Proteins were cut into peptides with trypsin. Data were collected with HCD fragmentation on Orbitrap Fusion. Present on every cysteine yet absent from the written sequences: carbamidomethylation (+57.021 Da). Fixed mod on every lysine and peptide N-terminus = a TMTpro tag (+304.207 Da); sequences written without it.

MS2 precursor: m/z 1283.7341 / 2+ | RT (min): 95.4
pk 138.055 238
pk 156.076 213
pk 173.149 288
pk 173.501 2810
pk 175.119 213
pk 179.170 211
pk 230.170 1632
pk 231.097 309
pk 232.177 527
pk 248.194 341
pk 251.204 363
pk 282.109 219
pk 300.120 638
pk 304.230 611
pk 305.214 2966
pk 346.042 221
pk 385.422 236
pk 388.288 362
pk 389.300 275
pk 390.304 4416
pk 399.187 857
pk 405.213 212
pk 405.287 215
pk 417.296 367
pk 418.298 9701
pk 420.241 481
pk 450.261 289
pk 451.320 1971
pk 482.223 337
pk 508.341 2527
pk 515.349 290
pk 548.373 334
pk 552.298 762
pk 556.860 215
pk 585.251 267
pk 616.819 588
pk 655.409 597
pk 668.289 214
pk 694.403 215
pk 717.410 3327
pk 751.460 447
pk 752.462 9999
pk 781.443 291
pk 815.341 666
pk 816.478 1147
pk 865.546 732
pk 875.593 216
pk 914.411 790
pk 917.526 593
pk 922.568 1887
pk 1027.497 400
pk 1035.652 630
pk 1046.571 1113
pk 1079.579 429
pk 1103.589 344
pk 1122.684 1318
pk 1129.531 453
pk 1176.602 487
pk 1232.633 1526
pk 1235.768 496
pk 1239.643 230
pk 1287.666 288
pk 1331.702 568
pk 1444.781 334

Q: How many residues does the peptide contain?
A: 19 residues in total.

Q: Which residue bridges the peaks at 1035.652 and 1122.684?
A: The residue matching the gap of 87.032 is serine (S), residue mass 87.032.

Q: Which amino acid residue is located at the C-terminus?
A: The residue is lysine (K).

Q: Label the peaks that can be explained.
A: y4 = 752.462, b1 = 418.298, a1 = 390.304, b4 = 717.410, whole tag = 305.214, y2 = 508.341, y1 = 451.320, y6 = 922.568, b9 = 1232.633, y8 = 1122.684, b5 = 816.478, b7 = 1046.571, int PSDV = 399.187, y5 = 865.546, int PSD = 300.120, y7 = 1035.652, y3 = 655.409, b6 = 917.526, b10 = 1331.702, y9 = 1235.768, b8 = 1103.589, b11 = 1444.781, int TE = 231.097, b2 = 515.349, int PSD-H2O = 282.109

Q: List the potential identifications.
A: LPSDVTEGEVISLGLPFGK - firm

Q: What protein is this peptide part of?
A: Polypyrimidine tract-binding protein 1 (Ptbp1, Q00438), residues 65 to 83.

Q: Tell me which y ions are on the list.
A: y1, y2, y3, y4, y5, y6, y7, y8 and y9.

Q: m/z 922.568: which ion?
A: Ion y6 is the peak at m/z 922.568: the last 6 residues (GLPFGK), charge 1+.